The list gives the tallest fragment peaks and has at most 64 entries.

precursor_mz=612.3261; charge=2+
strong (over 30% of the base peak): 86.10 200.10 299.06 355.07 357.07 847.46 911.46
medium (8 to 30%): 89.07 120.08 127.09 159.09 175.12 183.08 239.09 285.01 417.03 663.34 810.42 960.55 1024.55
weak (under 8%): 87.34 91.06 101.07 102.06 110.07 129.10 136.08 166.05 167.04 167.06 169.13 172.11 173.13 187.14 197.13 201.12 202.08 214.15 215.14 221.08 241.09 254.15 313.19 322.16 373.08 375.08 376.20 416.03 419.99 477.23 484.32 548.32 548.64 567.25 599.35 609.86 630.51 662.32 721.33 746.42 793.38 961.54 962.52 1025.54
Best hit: AQITFDILM(+15.99)R
Reliability: 0.99
Modified residues: oxidation on M9
Molecular formula: C54H90N14O16S
Error: -0.3 ppm
Cleavages seen: 7 of 9
Protein: Arginine N-succinyltransferase subunit alpha (astA, P80357)
Protein positions: 233-242
Organism: Pseudomonas aeruginosa
Order taken from the database: A1-Q2
Peak labels: 86.10 imm L/I; 101.07 imm Q; 120.08 imm F; 172.11 a2; 175.12 y1; 183.08 b2-NH3; 200.10 b2; 313.19 b3; 322.16 y2; 477.23 internal ITFD; 484.32 y4-CH4SO; 548.32 y4; 599.35 y5-CH4SO; 663.34 y5; 746.42 y6-CH4SO; 793.38 y6-NH3; 810.42 y6; 847.46 y7-CH4SO; 911.46 y7; 960.55 y8-CH4SO; 1024.55 y8

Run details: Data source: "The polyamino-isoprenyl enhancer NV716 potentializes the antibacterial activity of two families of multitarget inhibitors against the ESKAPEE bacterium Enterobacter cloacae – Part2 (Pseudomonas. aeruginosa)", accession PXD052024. Material from Pseudomonas aeruginosa BWHPSA046 was analysed. Conditions of this sample: strain: PAO1; material: total cell lysate; extract: streptavidin enrichment of desthiobiotin-clicked proteins. Proteins were proteolysed with trypsin. Run on Q Exactive Plus. These are deconvoluted peaks, so an ion of higher charge, the precursor included, can appear at its 1+ m/z.